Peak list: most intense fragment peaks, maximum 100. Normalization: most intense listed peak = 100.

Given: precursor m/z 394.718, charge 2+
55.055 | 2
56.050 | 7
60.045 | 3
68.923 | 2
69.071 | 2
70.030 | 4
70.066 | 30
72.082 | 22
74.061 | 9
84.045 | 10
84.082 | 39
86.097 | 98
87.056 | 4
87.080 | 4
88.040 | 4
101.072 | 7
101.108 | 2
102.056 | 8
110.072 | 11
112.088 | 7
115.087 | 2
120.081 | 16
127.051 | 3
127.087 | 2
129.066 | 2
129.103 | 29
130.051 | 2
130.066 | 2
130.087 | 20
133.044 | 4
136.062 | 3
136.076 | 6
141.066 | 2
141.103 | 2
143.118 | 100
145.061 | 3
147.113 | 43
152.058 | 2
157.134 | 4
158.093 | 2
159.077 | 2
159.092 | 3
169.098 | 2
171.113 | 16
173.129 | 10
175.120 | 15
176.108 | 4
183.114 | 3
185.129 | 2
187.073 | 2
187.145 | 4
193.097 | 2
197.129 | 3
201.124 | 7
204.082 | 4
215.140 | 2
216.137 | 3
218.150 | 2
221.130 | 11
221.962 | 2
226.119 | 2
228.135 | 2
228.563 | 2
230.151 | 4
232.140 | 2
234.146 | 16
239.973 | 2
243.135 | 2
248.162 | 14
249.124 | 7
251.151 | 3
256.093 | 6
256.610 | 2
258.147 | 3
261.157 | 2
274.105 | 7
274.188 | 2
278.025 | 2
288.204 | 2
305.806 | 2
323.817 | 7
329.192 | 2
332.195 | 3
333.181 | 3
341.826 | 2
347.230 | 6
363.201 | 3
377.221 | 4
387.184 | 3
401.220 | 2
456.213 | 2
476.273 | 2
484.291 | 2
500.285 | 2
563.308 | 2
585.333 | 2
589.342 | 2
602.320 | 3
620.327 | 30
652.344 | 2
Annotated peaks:
S immonium 60.045
V immonium 72.082
E-H2O immonium 84.045
L/I immonium 86.097
N immonium 87.056
E immonium 102.056
R-NH3 immonium 112.088
a2 143.118
y1-NH3 158.093
b2 171.113
y1 175.120
a3 230.151
b3 258.147
y2 288.204
Putative peptide: VASENLR
Confidence in the match: low, 50%
Could also be: SVAGGEIR (very low, 10%)
Precursor neutral mass: 787.421 Da

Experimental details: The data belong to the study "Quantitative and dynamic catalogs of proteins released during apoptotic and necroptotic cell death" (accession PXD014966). Sample source (organism): Homo sapiens. Experimental condition: time: 3 h; method: label-free. Digestion: trypsin. Ions fragmented via HCD.